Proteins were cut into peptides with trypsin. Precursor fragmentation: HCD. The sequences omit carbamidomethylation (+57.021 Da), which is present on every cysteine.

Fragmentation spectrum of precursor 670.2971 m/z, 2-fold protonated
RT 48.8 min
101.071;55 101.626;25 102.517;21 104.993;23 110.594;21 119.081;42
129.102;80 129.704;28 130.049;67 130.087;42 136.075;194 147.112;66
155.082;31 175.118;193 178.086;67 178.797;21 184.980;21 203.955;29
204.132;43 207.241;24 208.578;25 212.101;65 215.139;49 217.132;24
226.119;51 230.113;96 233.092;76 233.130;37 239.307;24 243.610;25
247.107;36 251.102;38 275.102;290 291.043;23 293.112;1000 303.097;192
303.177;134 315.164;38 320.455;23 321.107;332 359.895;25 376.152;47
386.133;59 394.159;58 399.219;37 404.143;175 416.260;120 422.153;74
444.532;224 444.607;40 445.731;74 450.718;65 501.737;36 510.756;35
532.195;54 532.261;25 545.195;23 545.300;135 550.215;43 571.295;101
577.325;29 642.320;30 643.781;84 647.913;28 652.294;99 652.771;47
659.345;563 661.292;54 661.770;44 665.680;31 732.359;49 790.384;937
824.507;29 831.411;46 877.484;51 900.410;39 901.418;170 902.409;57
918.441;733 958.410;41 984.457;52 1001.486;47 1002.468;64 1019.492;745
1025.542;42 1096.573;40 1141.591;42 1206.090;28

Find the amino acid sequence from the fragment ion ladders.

Given a precursor m/z of 670.2971 and a charge of 2+, the neutral mass equals 1338.580 Da.

y series, read from the C-terminus, starting from water plus a proton (19.018):
y1 175.118: +156.100 = R
y2 303.177: +128.059 = Q
y3 416.260: +113.083 = L/I
y4 545.300: +129.040 = E
y5 659.345: +114.045 = N
y6 790.384: +131.039 = M
y7 918.441: +128.057 = Q
y8 1019.492: +101.051 = T
What is left from the last y ion to MH+: 320.09 = residues not identified by this step

Reading the b ions from the N-terminus, with a proton (1.007) as the start:
b(n) 321.107: +320.100 = residues not identified by this step
b(n) 422.153: +101.046 = T
b(n) 550.215: +128.062 = Q

Putting the steps together: (320.100 Da)TQMNELQR. This is not a full sequence. Each L may be isoleucine.

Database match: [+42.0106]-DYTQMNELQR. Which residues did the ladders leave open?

[+42.0106]-DY weighs 320.101, for the gap of 320.100.
The whole peptide comes to 1338.587 Da, against 1338.580 measured.

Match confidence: 0.99
Peak identities: 101.071 [imm(Q)], 130.049 [a1], 136.075 [imm(Y)], 175.118 [y1], 212.101 [int(TQ-H2O)], 230.113 [int(TQ)], 293.112 [a2], 303.097 [b2-H2O], 303.177 [y2], 321.107 [b2], 394.159 [a3], 404.143 [b3-H2O], 416.260 [y3], 422.153 [b3], 450.718 [y7-H2O++], 501.737 [y8-NH3++], 532.195 [b4-H2O], 545.300 [y4], 550.215 [b4], 642.320 [y5-NH3], 659.345 [y5], 661.292 [parent-H2O++], 790.384 [y6], 901.418 [y7-NH3], 918.441 [y7], 1001.486 [y8-H2O], 1002.468 [y8-NH3], 1019.492 [y8]